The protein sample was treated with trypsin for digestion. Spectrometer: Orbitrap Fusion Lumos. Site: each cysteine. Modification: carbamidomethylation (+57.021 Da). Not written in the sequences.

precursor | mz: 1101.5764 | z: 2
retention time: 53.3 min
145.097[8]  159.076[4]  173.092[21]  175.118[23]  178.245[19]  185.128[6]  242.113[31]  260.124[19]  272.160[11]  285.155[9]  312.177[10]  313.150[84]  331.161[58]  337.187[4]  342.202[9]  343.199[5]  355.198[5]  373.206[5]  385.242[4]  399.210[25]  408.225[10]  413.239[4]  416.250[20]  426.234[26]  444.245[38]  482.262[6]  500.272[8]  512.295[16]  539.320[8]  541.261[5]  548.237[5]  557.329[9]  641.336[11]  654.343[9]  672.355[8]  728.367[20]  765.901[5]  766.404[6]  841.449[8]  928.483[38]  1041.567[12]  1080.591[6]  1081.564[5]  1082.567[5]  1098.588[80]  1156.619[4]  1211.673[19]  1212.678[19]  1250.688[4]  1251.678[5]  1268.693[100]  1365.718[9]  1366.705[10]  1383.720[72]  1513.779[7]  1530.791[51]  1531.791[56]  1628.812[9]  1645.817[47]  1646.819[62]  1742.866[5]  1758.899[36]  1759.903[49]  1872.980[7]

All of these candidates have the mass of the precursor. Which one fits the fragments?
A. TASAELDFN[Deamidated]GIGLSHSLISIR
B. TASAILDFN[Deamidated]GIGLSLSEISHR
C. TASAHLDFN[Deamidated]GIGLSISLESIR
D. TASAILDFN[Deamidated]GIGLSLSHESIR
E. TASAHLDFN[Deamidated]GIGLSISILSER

Option B: TASAILDFN[Deamidated]GIGLSLSEISHR. Count the b and y ions that match: 4 for A, 23 for B, 4 for C, 20 for D and 4 for E.

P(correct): 99%
Explained peaks:
a2+ 145.097
int AS 159.076
b2+ 173.092
y1+ 175.118
int AI 185.128
b3-H2O+ 242.113
b3+ 260.124
int SAI 272.160
y2+ 312.177
b4-H2O+ 313.150
b4+ 331.161
int ILD 342.202
int ASAI 343.199
int SAIL 385.242
y3+ 399.210
int AILD 413.239
a5+ 416.250
b5-H2O+ 426.234
b5+ 444.245
y4+ 512.295
b6-H2O+ 539.320
b6+ 557.329
y5+ 641.336
b7-H2O+ 654.343
b7+ 672.355
y6+ 728.367
y14++ 765.901
y14++ M+1 766.404
y7+ 841.449
y8+ 928.483
y9+ 1041.567
y10-NH3+ 1081.564
y10-NH3+ M+1 1082.567
y10+ 1098.588
y11+ 1211.673
y11+ M+1 1212.678
y12-H2O+ 1250.688
y12-NH3+ 1251.678
y12+ 1268.693
y13-H2O+ 1365.718
y13-NH3+ 1366.705
y13+ 1383.720
y14+ 1530.791
y14+ M+1 1531.791
y15+ 1645.817
y15+ M+1 1646.819
y16+ 1758.899
y16+ M+1 1759.903